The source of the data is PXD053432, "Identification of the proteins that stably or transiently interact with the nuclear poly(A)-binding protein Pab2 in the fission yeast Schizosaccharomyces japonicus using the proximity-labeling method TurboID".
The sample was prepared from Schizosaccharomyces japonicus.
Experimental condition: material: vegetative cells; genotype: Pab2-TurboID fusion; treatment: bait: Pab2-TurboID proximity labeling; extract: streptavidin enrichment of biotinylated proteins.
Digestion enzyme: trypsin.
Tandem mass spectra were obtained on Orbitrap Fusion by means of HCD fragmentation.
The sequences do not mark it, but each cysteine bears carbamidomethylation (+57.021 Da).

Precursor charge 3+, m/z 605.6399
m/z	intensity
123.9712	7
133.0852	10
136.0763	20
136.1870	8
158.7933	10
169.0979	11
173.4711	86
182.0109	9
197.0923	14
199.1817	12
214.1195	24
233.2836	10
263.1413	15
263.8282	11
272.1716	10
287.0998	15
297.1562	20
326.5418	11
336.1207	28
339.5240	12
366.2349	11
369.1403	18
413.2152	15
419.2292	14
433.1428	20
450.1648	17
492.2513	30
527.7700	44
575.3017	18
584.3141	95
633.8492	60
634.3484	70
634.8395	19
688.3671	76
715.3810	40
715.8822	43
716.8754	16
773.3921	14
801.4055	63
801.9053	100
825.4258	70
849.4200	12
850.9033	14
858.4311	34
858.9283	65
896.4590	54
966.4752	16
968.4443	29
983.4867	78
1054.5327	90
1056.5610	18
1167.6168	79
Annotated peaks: 272.1716 y2 +PR; 688.3671 y6; 825.4258 y7 +H; 413.2152 y7^2; 896.4590 y8 +A; 983.4867 y9 +S; 492.2513 y9^2; 1054.5327 y10 +A; 527.7700 y10^2; 1167.6168 y11 +L; 584.3141 y11^2; 633.8492 y12^2 +V; 715.3810 y13^2 +Y; 801.4055 y15^2 +GD; 858.4311 y16^2 +N; 214.1195 b2 +VN; 966.4752 y9-NH3; 575.3017 y11-H2O^2; 849.4200 y16-H2O^2; 197.0923 b2-NH3; 369.1403 b4-NH3; 263.1413 int(YV); 287.0998 int(NGD); 336.1207 int(GDY); 450.1648 int(NGDY); 136.0763 imm(Y); 634.3484 y12^2 isotope; 715.8822 y13^2 isotope; 801.9053 y15^2 isotope; 858.9283 y16^2 isotope
Proposed peptide: VNGDYVLASAHSSELPR
Probability correct: 0.99
PTMs: none
Theoretical neutral mass: 1813.8959 Da
Precursor mass error: +1.1 ppm
Intensity explained: 78%
Backbone bonds with an ion: 11 of 16
Protein: 60S ribosomal protein L5 (rpl5b, B6K5U0)
Measured neutral mass: 1813.898 Da
Order not fixed by the main ion series: G3-D4, S12-L15, P16-R17